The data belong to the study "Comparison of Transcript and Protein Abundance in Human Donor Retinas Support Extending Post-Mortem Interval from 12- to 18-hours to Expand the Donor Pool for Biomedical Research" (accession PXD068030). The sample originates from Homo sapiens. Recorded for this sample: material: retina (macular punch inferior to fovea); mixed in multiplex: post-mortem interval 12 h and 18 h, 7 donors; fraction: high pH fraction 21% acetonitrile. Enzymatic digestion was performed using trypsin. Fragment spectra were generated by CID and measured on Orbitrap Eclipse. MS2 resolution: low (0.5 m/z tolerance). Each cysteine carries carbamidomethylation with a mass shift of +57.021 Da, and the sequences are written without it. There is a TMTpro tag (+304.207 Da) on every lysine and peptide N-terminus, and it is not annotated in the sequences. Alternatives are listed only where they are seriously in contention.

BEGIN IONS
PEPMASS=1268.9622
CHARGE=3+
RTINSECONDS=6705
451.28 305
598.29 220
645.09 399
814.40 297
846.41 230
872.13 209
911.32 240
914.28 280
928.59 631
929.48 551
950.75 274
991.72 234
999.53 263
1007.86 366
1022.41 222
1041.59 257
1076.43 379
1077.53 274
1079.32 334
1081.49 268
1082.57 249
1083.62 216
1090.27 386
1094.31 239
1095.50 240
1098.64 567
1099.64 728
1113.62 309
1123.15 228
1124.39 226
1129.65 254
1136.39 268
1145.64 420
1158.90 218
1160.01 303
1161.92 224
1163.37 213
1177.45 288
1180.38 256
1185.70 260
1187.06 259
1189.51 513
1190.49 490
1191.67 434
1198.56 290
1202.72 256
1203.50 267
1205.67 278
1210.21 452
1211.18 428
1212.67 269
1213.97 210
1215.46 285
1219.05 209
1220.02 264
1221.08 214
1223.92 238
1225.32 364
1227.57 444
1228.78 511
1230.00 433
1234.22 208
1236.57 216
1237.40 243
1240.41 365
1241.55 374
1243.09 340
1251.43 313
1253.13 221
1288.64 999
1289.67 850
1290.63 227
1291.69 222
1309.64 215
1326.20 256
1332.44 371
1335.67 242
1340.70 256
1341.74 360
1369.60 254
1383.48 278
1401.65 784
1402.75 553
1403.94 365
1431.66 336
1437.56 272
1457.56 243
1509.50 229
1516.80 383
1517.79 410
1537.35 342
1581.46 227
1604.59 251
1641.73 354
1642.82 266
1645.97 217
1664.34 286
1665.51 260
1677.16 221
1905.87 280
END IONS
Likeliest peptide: SPEEVTELVLDN(+0.98)CLCVN(+0.98)GEIEGLNDTFK (confidence 0.98)
PTMs: deamidation on N12 and deamidation on N17
Elemental formula: C151[13C]14H264N34[15N]4O59S2
Calculated mass: 3803.8618 Da
Mass error: +0.8 ppm
Share of listed intensity explained: 29%
From protein: Acidic leucine-rich nuclear phosphoprotein 32 family member E (ANP32E, Q9BTT0)
Protein positions: 15-42
Organism: Homo sapiens
Neutral mass: 3803.865 Da
Residues whose order the peaks leave open: S1-V5, T6-E7, N12-C13, L14-V16, N17-E19, D25-T26
Peak identities:
451.28 y1
598.29 y2
814.40 y4
846.41 b5
911.32 y5-NH3
928.59 y5
1007.86 y15++
1041.59 y6
1076.43 b7
1077.53 b7 iso1
1081.49 y7-NH3
1098.64 y7
1189.51 b8
1202.72 y18++
1227.57 y8
1288.64 b9
1340.70 y9
1401.65 b10
1402.75 b10 iso1
1516.80 b11
1517.79 b11 iso1
1604.59 b26++
1641.73 y12
1642.82 y12 iso1